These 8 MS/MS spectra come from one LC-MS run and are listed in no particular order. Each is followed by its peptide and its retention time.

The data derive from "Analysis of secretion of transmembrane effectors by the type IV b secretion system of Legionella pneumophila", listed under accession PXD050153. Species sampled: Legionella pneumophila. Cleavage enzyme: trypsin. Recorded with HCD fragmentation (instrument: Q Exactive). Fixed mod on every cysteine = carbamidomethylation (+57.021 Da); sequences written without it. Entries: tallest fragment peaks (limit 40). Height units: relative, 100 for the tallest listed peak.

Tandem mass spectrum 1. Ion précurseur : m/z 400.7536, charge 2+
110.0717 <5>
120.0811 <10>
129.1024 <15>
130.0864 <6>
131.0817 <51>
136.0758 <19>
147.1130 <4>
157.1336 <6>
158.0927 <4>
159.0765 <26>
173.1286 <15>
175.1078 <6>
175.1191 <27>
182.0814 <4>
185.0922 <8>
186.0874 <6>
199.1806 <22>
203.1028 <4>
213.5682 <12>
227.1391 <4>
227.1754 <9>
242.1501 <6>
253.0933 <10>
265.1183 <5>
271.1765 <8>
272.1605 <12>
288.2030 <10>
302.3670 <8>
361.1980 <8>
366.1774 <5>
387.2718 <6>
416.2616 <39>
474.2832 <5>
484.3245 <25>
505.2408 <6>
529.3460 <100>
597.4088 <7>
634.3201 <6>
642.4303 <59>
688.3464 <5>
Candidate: SAILQLR, probability 99%
Fragment matches:
m/z 175.1191: y(1) +R
m/z 288.2030: y(2) +L
m/z 416.2616: y(3) +Q
m/z 529.3460: y(4) +L
m/z 642.4303: y(5) +I
m/z 159.0765: b(2) +SA
m/z 272.1605: b(3) +I
m/z 158.0927: y(1)-NH3
m/z 271.1765: y(2)-NH3
m/z 131.0817: a(2)
m/z 199.1806: internal IL-CO
m/z 227.1754: internal IL
m/z 242.1501: internal LQ
Recorded at 25.9 min

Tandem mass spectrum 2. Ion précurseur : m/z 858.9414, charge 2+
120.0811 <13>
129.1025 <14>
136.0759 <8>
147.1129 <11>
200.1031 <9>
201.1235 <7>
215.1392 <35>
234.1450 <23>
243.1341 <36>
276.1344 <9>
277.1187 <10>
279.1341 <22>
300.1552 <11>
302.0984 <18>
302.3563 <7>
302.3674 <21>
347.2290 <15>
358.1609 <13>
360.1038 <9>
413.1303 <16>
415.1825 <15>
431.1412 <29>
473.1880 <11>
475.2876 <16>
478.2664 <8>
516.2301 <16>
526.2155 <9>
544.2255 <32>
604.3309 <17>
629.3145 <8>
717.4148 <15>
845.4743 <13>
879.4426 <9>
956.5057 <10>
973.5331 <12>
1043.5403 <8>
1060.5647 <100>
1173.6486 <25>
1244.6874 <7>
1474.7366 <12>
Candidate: IEDDAISQQLEQLSK, probability 99%
Fragment matches:
m/z 147.1129: y(1) +K
m/z 234.1450: y(2) +S
m/z 347.2290: y(3) +L
m/z 475.2876: y(4) +Q
m/z 604.3309: y(5) +E
m/z 717.4148: y(6) +L
m/z 845.4743: y(7) +Q
m/z 973.5331: y(8) +Q
m/z 1060.5647: y(9) +S
m/z 1173.6486: y(10) +I
m/z 1244.6874: y(11) +A
m/z 1474.7366: y(13) +DD
m/z 243.1341: b(2) +IE
m/z 358.1609: b(3) +D
m/z 473.1880: b(4) +D
m/z 544.2255: b(5) +A
m/z 129.1025: y(1)-H2O
m/z 956.5057: y(8)-NH3
m/z 478.2664: y(8)-H2O^2
m/z 1043.5403: y(9)-NH3
m/z 526.2155: b(5)-H2O
m/z 215.1392: a(2)
m/z 516.2301: a(5)
m/z 201.1235: internal IS
m/z 300.1552: internal DAI
m/z 302.0984: internal DDA
m/z 360.1038: internal EDD
m/z 415.1825: internal DDAI
m/z 431.1412: internal EDDA
Recorded at 38.0 min

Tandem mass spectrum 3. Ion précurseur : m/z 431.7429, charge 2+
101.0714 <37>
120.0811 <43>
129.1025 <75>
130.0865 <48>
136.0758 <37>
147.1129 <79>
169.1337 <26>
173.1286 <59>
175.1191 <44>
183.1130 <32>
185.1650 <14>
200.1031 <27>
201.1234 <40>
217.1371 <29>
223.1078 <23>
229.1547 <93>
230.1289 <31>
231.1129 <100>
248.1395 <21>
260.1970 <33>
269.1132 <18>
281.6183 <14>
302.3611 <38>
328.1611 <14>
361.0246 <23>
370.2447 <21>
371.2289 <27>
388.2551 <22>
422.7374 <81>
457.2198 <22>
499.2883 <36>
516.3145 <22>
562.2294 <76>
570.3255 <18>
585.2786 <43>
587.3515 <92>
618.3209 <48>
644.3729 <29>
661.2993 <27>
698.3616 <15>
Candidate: QFAQQLK, probability 99%
Fragment matches:
m/z 147.1129: y(1) +K
m/z 260.1970: y(2) +L
m/z 388.2551: y(3) +Q
m/z 516.3145: y(4) +Q
m/z 587.3515: y(5) +A
m/z 129.1025: y(1)-H2O
m/z 130.0865: y(1)-NH3
m/z 370.2447: y(3)-H2O
m/z 371.2289: y(3)-NH3
m/z 499.2883: y(4)-NH3
m/z 570.3255: y(5)-NH3
m/z 457.2198: b(4)-H2O
m/z 585.2786: b(5)-H2O
m/z 698.3616: b(6)-H2O
m/z 101.0714: a(1)
m/z 248.1395: a(2)
m/z 422.7374: p-H2O^2
m/z 200.1031: internal AQ
m/z 328.1611: internal AQQ
m/z 120.0811: immonium F
Recorded at 14.9 min

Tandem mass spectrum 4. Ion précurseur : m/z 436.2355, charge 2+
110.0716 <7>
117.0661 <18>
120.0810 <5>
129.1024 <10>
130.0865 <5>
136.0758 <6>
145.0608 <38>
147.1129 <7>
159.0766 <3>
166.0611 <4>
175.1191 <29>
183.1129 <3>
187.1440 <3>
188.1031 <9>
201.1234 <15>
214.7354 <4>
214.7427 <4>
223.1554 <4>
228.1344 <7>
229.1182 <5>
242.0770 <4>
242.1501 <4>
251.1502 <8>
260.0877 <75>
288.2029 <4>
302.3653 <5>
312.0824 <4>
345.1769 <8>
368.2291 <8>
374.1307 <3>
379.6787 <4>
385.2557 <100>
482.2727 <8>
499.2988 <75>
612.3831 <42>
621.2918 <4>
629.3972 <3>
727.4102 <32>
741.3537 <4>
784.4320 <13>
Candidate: SGDLNPIR, probability 99%
Fragment matches:
m/z 175.1191: y(1) +R
m/z 288.2029: y(2) +I
m/z 385.2557: y(3) +P
m/z 499.2988: y(4) +N
m/z 612.3831: y(5) +L
m/z 727.4102: y(6) +D
m/z 784.4320: y(7) +G
m/z 145.0608: b(2) +SG
m/z 260.0877: b(3) +D
m/z 368.2291: y(3)-NH3
m/z 482.2727: y(4)-NH3
m/z 242.0770: b(3)-H2O
m/z 117.0661: a(2)
m/z 201.1234: internal DL-CO
m/z 228.1344: internal LN
m/z 229.1182: internal DL
Recorded at 16.8 min

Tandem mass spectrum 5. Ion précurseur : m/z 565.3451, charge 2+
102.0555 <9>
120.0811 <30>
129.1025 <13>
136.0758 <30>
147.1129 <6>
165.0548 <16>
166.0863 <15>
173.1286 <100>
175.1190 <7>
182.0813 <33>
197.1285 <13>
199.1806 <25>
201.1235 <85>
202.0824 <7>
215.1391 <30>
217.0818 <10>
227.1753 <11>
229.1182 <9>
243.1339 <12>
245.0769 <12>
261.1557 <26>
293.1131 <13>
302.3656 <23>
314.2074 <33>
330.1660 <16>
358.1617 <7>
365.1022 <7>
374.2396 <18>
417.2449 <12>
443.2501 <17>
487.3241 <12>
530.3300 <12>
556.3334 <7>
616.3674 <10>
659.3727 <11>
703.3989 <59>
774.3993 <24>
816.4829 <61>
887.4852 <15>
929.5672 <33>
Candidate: SLIISEILNK, probability 99%
Fragment matches:
m/z 147.1129: y(1) +K
m/z 261.1557: y(2) +N
m/z 374.2396: y(3) +L
m/z 487.3241: y(4) +I
m/z 616.3674: y(5) +E
m/z 703.3989: y(6) +S
m/z 816.4829: y(7) +I
m/z 929.5672: y(8) +I
m/z 201.1235: b(2) +SL
m/z 314.2074: b(3) +I
m/z 129.1025: y(1)-H2O
m/z 173.1286: a(2)
m/z 199.1806: internal LI-CO
m/z 215.1391: internal EI-CO
m/z 217.0818: internal SE
m/z 227.1753: internal LI
m/z 243.1339: internal EI
m/z 330.1660: internal ISE
m/z 443.2501: internal IISE
m/z 102.0555: immonium E
Recorded at 43.3 min

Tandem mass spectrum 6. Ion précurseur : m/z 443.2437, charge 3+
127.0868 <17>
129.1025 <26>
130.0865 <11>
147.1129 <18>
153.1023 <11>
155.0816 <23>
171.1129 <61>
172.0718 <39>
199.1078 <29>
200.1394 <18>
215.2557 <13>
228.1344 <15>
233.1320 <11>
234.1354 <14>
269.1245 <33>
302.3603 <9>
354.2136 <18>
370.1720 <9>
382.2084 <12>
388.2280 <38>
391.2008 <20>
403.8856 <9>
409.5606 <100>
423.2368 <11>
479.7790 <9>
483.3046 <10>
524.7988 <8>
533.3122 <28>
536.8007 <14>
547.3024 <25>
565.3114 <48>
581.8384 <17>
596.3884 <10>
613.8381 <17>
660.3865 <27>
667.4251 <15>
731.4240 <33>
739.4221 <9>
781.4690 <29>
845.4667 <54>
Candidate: TPGNINAIRPM[Oxidation]K, probability 99%
Fragment matches:
m/z 147.1129: y(1) +K
m/z 391.2008: y(3) +PM[Oxidation]
m/z 547.3024: y(4) +R
m/z 660.3865: y(5) +I
m/z 731.4240: y(6) +A
m/z 845.4667: y(7) +N
m/z 423.2368: y(7)^2
m/z 479.7790: y(8)^2 +I
m/z 536.8007: y(9)^2 +N
m/z 565.3114: y(10)^2 +G
m/z 613.8381: y(11)^2 +P
m/z 409.5606: y(11)^3
m/z 199.1078: b(2) +TP
m/z 370.1720: b(4) +GN
m/z 129.1025: y(1)-H2O
m/z 130.0865: y(1)-NH3
m/z 483.3046: y(4)-CH4SO
m/z 596.3884: y(5)-CH4SO
m/z 667.4251: y(6)-CH4SO
m/z 781.4690: y(7)-CH4SO
m/z 533.3122: y(10)-CH4SO^2
m/z 581.8384: y(11)-CH4SO^2
m/z 171.1129: a(2)
m/z 228.1344: a(3)
m/z 127.0868: internal PG-CO
m/z 155.0816: internal PG
m/z 172.0718: internal GN
m/z 269.1245: internal PGN
m/z 382.2084: internal PGNI
Recorded at 15.3 min

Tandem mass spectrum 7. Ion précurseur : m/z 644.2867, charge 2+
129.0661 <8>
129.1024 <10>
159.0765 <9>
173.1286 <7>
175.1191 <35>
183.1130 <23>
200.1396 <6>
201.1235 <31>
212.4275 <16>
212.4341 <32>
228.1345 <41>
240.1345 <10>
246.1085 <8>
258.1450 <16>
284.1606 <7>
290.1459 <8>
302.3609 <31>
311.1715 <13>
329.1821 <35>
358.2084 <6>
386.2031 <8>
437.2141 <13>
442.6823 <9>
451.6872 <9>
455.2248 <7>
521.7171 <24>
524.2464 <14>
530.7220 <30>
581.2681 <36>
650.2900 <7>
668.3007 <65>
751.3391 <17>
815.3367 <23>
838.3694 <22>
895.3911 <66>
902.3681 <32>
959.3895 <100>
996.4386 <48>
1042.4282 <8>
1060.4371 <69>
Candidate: AGVTGSM[Oxidation]SGSFDR, probability 99%
Fragment matches:
m/z 175.1191: y(1) +R
m/z 290.1459: y(2) +D
m/z 437.2141: y(3) +F
m/z 524.2464: y(4) +S
m/z 581.2681: y(5) +G
m/z 668.3007: y(6) +S
m/z 815.3367: y(7) +M[Oxidation]
m/z 902.3681: y(8) +S
m/z 451.6872: y(8)^2
m/z 959.3895: y(9) +G
m/z 1060.4371: y(10) +T
m/z 530.7220: y(10)^2
m/z 129.0661: b(2) +AG
m/z 228.1345: b(3) +V
m/z 329.1821: b(4) +T
m/z 386.2031: b(5) +G
m/z 650.2900: y(6)-H2O
m/z 751.3391: y(7)-CH4SO
m/z 838.3694: y(8)-CH4SO
m/z 442.6823: y(8)-H2O^2
m/z 895.3911: y(9)-CH4SO
m/z 996.4386: y(10)-CH4SO
m/z 1042.4282: y(10)-H2O
m/z 521.7171: y(10)-H2O^2
m/z 311.1715: b(4)-H2O
m/z 455.2248: b(6)-H2O
m/z 200.1396: a(3)
m/z 358.2084: a(5)
m/z 159.0765: internal TG
m/z 173.1286: internal VT-CO
m/z 183.1130: internal VT-H2O
m/z 201.1235: internal VT
m/z 240.1345: internal GVT-H2O
m/z 246.1085: internal TGS
m/z 258.1450: internal GVT
Recorded at 13.7 min

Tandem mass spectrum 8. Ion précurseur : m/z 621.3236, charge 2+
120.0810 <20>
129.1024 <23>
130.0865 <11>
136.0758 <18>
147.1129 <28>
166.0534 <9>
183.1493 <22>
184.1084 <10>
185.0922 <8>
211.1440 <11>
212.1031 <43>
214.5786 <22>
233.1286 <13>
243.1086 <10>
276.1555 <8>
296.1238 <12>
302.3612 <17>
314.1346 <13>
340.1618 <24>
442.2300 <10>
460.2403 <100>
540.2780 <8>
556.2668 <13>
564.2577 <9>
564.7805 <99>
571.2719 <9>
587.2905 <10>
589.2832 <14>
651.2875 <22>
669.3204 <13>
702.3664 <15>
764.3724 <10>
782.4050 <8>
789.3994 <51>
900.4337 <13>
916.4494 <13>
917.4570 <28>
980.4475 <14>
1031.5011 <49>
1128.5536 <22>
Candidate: IPNQSLEPSEK, probability 99%
Fragment matches:
m/z 147.1129: y(1) +K
m/z 276.1555: y(2) +E
m/z 460.2403: y(4) +PS
m/z 589.2832: y(5) +E
m/z 702.3664: y(6) +L
m/z 789.3994: y(7) +S
m/z 917.4570: y(8) +Q
m/z 1031.5011: y(9) +N
m/z 1128.5536: y(10) +P
m/z 564.7805: y(10)^2
m/z 211.1440: b(2) +IP
m/z 540.2780: b(5) +NQS
m/z 782.4050: b(7) +LE
m/z 129.1024: y(1)-H2O
m/z 130.0865: y(1)-NH3
m/z 442.2300: y(4)-H2O
m/z 571.2719: y(5)-H2O
m/z 900.4337: y(8)-NH3
m/z 556.2668: y(10)-NH3^2
m/z 183.1493: a(2)
m/z 184.1084: internal PN-CO
m/z 185.0922: internal PS
m/z 212.1031: internal PN
m/z 243.1086: internal NQ
m/z 296.1238: internal EPS-H2O
m/z 314.1346: internal EPS
m/z 340.1618: internal PNQ
m/z 669.3204: internal PNQSLE
Recorded at 15.1 min